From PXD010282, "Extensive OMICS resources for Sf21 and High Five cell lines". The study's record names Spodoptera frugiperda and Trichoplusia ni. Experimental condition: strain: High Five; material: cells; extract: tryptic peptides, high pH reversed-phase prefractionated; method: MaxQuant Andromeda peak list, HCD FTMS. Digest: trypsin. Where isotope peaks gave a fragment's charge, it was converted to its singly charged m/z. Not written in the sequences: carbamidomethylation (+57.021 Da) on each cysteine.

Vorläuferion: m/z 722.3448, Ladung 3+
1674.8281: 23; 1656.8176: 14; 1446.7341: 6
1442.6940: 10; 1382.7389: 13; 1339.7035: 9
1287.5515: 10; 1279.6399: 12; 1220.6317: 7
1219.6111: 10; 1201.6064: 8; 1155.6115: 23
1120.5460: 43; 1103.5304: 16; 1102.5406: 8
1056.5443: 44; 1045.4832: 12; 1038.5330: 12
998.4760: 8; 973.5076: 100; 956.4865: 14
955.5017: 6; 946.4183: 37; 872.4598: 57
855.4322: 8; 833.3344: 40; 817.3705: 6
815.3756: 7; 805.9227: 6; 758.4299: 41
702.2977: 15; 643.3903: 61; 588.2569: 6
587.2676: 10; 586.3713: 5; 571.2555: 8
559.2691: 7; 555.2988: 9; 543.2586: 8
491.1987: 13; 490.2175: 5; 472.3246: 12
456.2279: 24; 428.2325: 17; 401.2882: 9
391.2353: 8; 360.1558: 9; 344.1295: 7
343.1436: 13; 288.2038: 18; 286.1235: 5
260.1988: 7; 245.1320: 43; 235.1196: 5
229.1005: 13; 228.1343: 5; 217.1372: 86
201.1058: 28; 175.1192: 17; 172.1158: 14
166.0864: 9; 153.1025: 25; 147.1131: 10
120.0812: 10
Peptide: MLMDPMGGIVM[+15.9949]TNDGNAILR
Confidence in the match: almost certain, 99%
Other possibilities: -
Chemical formula: C89H153N25O29S4 | Calculated mass: 2164.0149 Da | Matched intensity: 75% | Backbone bonds with an ion: 15 of 19 | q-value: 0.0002 | Neutral mass: 2164.013 Da
Assignments: 175.1192 -> y1+, 201.1058 -> int. PM-CO, 217.1372 -> a2+, 228.1343 -> int. GGI, 229.1005 -> int. PM, 245.1320 -> b2+, 286.1235 -> int. PMG, 288.2038 -> y2+, 343.1436 -> int. PMGG, 344.1295 -> int. MDP, 401.2882 -> y3+, 456.2279 -> int. PMGGI, 472.3246 -> y4+, 491.1987 -> b4+, 555.2988 -> int. PMGGIV, 586.3713 -> y5+, 588.2569 -> b5+, 643.3903 -> y6+, 833.3344 -> b8+, 855.4322 -> y8-NH3+, 872.4598 -> y8+, 946.4183 -> b9+, 955.5017 -> y9-H2O+, 956.4865 -> y9-NH3+, 973.5076 -> y9+, 1045.4832 -> b10+, 1056.5443 -> y10-CH4SO+, 1102.5406 -> y10-H2O+, 1103.5304 -> y10-NH3+, 1120.5460 -> y10+, 1155.6115 -> y11-CH4SO+, 1201.6064 -> y11-H2O+, 1219.6111 -> y11+, 1382.7389 -> y14-CH4SO+, 1446.7341 -> y14+, 1656.8176 -> y16-H2O+, 1674.8281 -> y16+